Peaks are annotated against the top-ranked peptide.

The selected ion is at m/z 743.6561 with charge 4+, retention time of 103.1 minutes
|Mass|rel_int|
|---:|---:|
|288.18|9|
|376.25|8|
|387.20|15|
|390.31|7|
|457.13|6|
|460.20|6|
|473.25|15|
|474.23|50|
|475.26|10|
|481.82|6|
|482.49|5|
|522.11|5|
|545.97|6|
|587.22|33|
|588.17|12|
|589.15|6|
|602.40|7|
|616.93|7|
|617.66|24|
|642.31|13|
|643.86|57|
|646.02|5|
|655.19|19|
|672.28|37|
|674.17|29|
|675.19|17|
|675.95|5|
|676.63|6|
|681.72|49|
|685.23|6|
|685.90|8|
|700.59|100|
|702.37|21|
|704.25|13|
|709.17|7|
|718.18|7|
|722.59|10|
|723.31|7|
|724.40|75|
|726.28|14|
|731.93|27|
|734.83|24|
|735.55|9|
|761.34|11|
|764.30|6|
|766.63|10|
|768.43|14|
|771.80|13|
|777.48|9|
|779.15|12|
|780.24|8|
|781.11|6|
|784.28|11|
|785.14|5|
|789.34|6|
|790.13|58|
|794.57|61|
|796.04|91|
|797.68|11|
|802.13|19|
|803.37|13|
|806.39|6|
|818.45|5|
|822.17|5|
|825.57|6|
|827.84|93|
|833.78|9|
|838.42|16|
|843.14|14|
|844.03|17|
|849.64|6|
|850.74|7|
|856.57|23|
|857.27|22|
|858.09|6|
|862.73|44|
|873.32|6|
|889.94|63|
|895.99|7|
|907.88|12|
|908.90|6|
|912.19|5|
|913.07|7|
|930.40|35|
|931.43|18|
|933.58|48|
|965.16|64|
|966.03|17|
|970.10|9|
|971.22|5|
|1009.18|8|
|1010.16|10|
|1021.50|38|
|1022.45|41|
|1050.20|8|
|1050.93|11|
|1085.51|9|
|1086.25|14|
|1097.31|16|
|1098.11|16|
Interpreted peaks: y2 at 288.18; y3 at 387.20; y4 at 474.23; y4 iso1 at 475.26; y5 at 587.22; y5 iso1 at 588.17; y12^2 at 643.86; y6 at 674.17; y6 iso1 at 675.19; b11^2 at 734.83; y7-H2O at 784.28; y7-H2O iso1 at 785.14; y8 at 873.32; y9 at 930.40; y9 iso1 at 931.43; b15^2 at 965.16; y18^2 at 970.10; b16^2 at 1021.50; b18^2 at 1085.51
Best hit: (+229.16)-FVPYLIAGIQHGC(+57.02)QDIGAQSLSVLR (firm, 99%)
Formula: C131[13C]4H216N35[15N]O37S
Monoisotopic mass: 2970.5952 Da
Bond coverage: 12 of 24
Source protein: Inosine-5'-monophosphate dehydrogenase 1 (Impdh1, P50096)
Residues: 456-480
Protein's organism: Mus musculus
Neutral mass: 2970.595 Da
Residues whose order the peaks leave open: F1-A7, G8-H11, G12-C13, Q14-D15, L24-R25

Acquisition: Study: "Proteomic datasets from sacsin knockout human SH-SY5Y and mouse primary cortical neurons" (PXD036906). Sampled organism(s): Mus musculus. Proteins were proteolysed with trypsin. Peptide fragmentation: CID. MS2 resolution: low (0.5 m/z tolerance).